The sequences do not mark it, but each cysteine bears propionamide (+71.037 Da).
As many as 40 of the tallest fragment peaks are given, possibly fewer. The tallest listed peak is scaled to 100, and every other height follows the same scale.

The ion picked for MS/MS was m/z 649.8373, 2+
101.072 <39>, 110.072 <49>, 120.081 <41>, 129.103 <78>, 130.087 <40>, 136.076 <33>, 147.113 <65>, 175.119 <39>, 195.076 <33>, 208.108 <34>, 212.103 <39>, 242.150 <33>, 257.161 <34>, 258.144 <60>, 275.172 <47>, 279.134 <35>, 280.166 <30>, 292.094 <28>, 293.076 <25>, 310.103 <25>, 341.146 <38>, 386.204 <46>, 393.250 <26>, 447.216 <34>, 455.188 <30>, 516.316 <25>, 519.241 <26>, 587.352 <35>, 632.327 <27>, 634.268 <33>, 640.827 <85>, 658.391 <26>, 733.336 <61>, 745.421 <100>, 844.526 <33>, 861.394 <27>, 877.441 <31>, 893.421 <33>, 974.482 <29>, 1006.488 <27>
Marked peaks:
mz,ion
147.113,y(1)+ +K
275.172,y(2)+ +Q
516.316,y(4)+ +LQ
587.352,y(5)+ +A
658.391,y(6)+ +A
745.421,y(7)+ +S
212.103,b(2)+ +NP
455.188,b(4)+ +DQ
129.103,y(1)-H2O+
130.087,y(1)-NH3+
257.161,y(2)-H2O+
258.144,y(2)-NH3+
386.204,y(3)-NH3+
195.076,b(2)-NH3+
310.103,b(3)-NH3+
1006.488,b(10)-H2O+
242.150,int(LQ)
341.146,int(PDQ)
101.072,Imm-Q
Shortlist:
- NPDQVSAALQQK 99%
Molecular formula: C54H91N17O20
Monoisotopic mass: 1297.6626 Da
Error: -2.0 ppm
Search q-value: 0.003
Measured neutral mass: 1297.660 Da
Residues the ladder does not order: N1-P2, D3-Q4, L9-Q10

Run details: Protease: trypsin. Source instrument: Q Exactive.